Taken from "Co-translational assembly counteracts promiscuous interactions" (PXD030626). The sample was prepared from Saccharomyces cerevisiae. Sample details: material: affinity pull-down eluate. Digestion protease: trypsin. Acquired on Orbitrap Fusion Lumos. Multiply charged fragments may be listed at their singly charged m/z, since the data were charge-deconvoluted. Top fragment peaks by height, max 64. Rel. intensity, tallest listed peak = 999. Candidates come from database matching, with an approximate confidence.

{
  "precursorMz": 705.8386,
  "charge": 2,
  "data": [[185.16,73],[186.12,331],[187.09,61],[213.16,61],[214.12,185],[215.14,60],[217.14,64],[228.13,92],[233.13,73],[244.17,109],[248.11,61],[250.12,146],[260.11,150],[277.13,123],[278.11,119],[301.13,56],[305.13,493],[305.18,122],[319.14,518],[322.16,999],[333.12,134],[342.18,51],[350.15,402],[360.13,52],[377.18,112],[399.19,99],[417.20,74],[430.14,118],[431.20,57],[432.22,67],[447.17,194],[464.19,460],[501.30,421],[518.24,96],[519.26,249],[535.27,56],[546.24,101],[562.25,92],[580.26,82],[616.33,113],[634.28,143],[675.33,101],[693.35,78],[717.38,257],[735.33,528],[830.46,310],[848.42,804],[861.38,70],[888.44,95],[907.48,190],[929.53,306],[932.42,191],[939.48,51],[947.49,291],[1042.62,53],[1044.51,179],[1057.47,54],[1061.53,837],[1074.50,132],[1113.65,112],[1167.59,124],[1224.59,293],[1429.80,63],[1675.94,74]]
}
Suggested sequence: WYNVLTDSLYH - 99%
Elemental formula: C67H91N15O19
Matched intensity: 58%
Backbone bonds with an ion: 9 of 10
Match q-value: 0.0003
Precursor neutral mass: 1409.663 Da
Termini: one end was not made by the enzyme
Residues whose order the peaks leave open: Y10-H11
Fragment ions:
185.16  VL-CO internal
186.12  NV-CO internal
213.16  VL internal
214.12  NV internal
215.14  LT internal
278.11  YN internal
301.13  y2-H2O
319.14  y2
322.16  a2
350.15  b2
377.18  YNV internal
417.20  LTDS internal
432.22  y3
447.17  b3-NH3
464.19  b3
519.26  y4
546.24  b4-NH3
634.28  y5
735.33  y6
848.42  y7
947.49  y8
1044.51  y9-NH3
1061.53  y9
1224.59  y10